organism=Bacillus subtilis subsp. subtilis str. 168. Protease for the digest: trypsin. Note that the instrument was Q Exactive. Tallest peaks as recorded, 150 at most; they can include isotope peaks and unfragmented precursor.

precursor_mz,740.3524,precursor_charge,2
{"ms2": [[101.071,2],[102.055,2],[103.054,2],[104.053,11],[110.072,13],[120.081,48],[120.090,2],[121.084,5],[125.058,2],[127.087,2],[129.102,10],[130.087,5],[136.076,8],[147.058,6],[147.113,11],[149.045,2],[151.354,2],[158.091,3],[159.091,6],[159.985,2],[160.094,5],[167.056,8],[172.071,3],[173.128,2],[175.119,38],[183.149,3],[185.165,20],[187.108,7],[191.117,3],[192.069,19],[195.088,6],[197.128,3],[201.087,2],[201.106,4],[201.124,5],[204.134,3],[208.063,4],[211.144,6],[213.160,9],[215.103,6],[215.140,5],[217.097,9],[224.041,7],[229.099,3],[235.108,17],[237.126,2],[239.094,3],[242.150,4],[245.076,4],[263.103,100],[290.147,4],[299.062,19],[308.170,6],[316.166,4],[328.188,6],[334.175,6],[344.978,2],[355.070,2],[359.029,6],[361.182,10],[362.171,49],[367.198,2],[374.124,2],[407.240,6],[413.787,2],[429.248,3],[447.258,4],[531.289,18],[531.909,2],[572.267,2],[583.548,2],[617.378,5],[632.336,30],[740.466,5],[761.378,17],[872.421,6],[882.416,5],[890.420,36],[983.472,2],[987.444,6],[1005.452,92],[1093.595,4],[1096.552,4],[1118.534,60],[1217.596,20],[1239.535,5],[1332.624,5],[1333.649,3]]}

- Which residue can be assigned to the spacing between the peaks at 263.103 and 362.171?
  Here the gap is 99.068, a match for valine (V) with its residue mass of 99.068.

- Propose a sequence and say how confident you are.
  FDVLDEETGLADR [99%]

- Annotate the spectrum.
  102.055 imm(E); 120.081 imm(F); 121.084 imm(F)+i; 158.091 y1-NH3; 175.119 y1; 185.165 int(VL-CO); 187.108 int(DV-CO); 213.160 int(VL); 215.103 int(DV); 235.108 a2; 242.150 int(GLA); 245.076 int(DE); 263.103 b2; 290.147 y2; 328.188 int(DVL); 334.175 a3; 361.182 y3; 362.171 b3; 531.289 y5; 572.267 b5-H2O; 632.336 y6; 761.378 y7; 890.420 y8; 987.444 y9-H2O; 1005.452 y9; 1118.534 y10; 1217.596 y11; 1332.624 y12

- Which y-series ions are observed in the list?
  y1, y2, y3, y5, y6, y7, y8, y9, y10, y11 and y12.

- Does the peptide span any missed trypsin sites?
  The peptide contains none.